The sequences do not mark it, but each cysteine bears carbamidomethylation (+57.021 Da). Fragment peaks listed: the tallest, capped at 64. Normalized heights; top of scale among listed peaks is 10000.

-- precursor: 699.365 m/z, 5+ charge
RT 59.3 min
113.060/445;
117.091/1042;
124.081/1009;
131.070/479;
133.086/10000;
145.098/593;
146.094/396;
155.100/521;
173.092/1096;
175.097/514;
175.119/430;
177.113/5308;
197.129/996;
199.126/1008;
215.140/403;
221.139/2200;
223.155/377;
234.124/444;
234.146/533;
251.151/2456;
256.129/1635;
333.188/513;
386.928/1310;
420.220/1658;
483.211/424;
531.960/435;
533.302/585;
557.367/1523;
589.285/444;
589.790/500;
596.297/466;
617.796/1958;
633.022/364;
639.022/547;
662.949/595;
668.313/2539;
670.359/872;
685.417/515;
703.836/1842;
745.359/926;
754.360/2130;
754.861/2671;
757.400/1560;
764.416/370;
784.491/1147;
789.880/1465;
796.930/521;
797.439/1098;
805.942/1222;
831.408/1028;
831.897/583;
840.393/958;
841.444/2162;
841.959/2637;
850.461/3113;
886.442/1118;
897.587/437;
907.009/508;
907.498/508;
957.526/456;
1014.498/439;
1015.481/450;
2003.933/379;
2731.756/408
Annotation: [(175.119, "y1 +R"), (333.188, "y3 +SA"), (420.220, "y4 +S"), (533.302, "y5 +L"), (670.359, "y6 +H"), (757.400, "y7 +S"), (886.442, "y8 +E"), (1014.498, "y9 +Q"), (589.285, "y10^2 +Y"), (617.796, "y11^2 +G"), (668.313, "y12^2 +T"), (703.836, "y13^2 +A"), (754.360, "y14^2 +T"), (789.880, "y15^2 +A"), (251.151, "b2 +LH"), (764.416, "b15^2"), (850.461, "b17^2 +TA"), (907.009, "b18^2 +I"), (957.526, "b19^2 +T"), (745.359, "y14-H2O^2"), (831.897, "y16-NH3^2"), (805.942, "b16-H2O^2"), (223.155, "a2"), (145.098, "internal-TA-CO"), (173.092, "internal-TA"), (197.129, "internal-IT-H2O"), (215.140, "internal-IT"), (589.790, "y10^2 M+1"), (754.861, "y14^2 M+1")]
ID: LHGLQAILVHEASGTTAITATATGYQESHLSSAR selected as M+1 [90%]
PTMs: none | Molecular formula: C150H243N45O51 | Share of listed intensity explained: 44% | Source protein: Nuclear pore membrane glycoprotein 210 (NUP210, Q8TEM1) | Position in protein: 839-872 | Precursor neutral mass: 3491.789 Da (M+1 peak) | Order not shown by the fragments: L1-H2, G3-T15, T16-A17, S32-A33

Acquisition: Sample: Homo sapiens. Proteolysis was carried out with trypsin. Method used for fragmentation: HCD.